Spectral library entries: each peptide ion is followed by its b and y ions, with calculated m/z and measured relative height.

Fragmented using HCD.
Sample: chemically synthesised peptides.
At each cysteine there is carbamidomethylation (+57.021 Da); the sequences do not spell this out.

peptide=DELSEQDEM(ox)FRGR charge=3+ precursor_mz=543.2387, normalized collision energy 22
245.077 | 450 [b2] / 358.161 | 100 [b3] / 406.198 | 20 [y6++] / 445.193 | 30 [b4] / 463.711 | 30 [y7++]
527.740 | 100 [y8++] / 592.262 | 190 [y9++] / 635.778 | 999 [y10++] / 692.320 | 799 [y11++]

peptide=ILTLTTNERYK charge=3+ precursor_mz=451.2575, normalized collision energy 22
227.175 | 120 [b2] / 328.223 | 10 [b3] / 456.233 | 80 [y7++] / 512.775 | 80 [y8++] / 563.299 | 999 [y9++]
619.841 | 300 [y10++] / 810.410 | 20 [y6] / 911.458 | 40 [y7]

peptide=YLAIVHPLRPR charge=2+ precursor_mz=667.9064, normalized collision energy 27
175.119 | 170 [y1] / 272.172 | 330 [y2] / 277.155 | 190 [b2] / 348.192 | 400 [b3] / 388.238 | 300 [y6++]
437.772 | 240 [y7++] / 461.276 | 310 [b4] / 494.314 | 230 [y8++] / 529.833 | 440 [y9++] / 638.410 | 999 [y5]
697.403 | 460 [b6] / 775.469 | 360 [y6] / 874.537 | 130 [y7] / 1063.641 | 190 [b9]

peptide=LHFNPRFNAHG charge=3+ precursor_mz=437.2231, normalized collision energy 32
213.098 | 571 [y2] / 251.150 | 900 [b2] / 284.135 | 66 [y3] / 398.219 | 110 [b3] / 399.704 | 208 [y7++]
456.725 | 230 [y8++] / 512.262 | 33 [b4] / 513.767 | 198 [b8++] / 530.260 | 999 [y9++] / 545.247 | 121 [y5]
549.286 | 88 [b9++] / 598.789 | 285 [y10++] / 701.348 | 99 [y6] / 798.401 | 384 [y7] / 912.443 | 219 [y8]
1026.527 | 33 [b8] / 1059.512 | 132 [y9]

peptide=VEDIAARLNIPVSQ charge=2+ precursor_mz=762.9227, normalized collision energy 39
147.076 | 360 [y1] / 229.118 | 220 [b2] / 234.108 | 999 [y2] / 333.177 | 40 [y3] / 344.145 | 350 [b3]
430.230 | 370 [y4] / 457.229 | 40 [b4] / 528.266 | 40 [b5] / 543.314 | 20 [y5] / 599.304 | 30 [b6]
755.405 | 150 [b7] / 868.489 | 60 [b8] / 926.542 | 40 [y8] / 982.532 | 619 [b9] / 997.579 | 90 [y9]
1068.616 | 490 [y10] / 1095.616 | 200 [b10] / 1181.700 | 40 [y11] / 1192.668 | 30 [b11] / 1291.737 | 50 [b12]
1296.727 | 80 [y12] / 1378.769 | 20 [b13]

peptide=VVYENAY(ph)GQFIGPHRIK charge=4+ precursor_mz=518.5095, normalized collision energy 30
147.113 | 40 [y1] / 199.144 | 220 [b2] / 260.197 | 20 [y2] / 277.182 | 10 [y4++] / 325.708 | 50 [y5++]
354.219 | 200 [y6++] / 362.207 | 90 [b3] / 410.761 | 140 [y7++] / 416.298 | 50 [y3] / 484.295 | 340 [y8++]
489.582 | 250 [y12+++] / 491.250 | 110 [b4] / 527.596 | 20 [y13+++] / 548.325 | 70 [y9++] / 553.357 | 20 [y4]
576.835 | 999 [y10++] / 605.293 | 140 [b5] / 624.965 | 40 [y15+++] / 650.410 | 120 [y5] / 676.330 | 160 [b6]
698.350 | 539 [y11++] / 707.431 | 460 [y6] / 733.869 | 150 [y12++] / 790.890 | 210 [y13++] / 820.515 | 110 [y7]
855.412 | 90 [y14++] / 936.943 | 20 [y15++] / 967.584 | 60 [y8]

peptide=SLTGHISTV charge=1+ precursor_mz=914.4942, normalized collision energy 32
201.123 | 30 [b2] / 302.171 | 10 [b3] / 359.193 | 10 [b4] / 496.251 | 999 [b5] / 556.309 | 90 [y5]
609.336 | 509 [b6] / 613.330 | 60 [y6] / 696.367 | 180 [b7] / 714.378 | 70 [y7] / 797.415 | 50 [b8]

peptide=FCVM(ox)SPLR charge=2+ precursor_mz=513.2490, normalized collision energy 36
175.119 | 326 [y1] / 288.203 | 41 [y2] / 308.106 | 714 [b2] / 310.165 | 20 [y5++] / 359.699 | 41 [y6++]
385.256 | 347 [y3] / 439.715 | 61 [y7++] / 472.288 | 795 [y4] / 619.323 | 979 [y5] / 718.392 | 999 [y6]
878.422 | 367 [y7]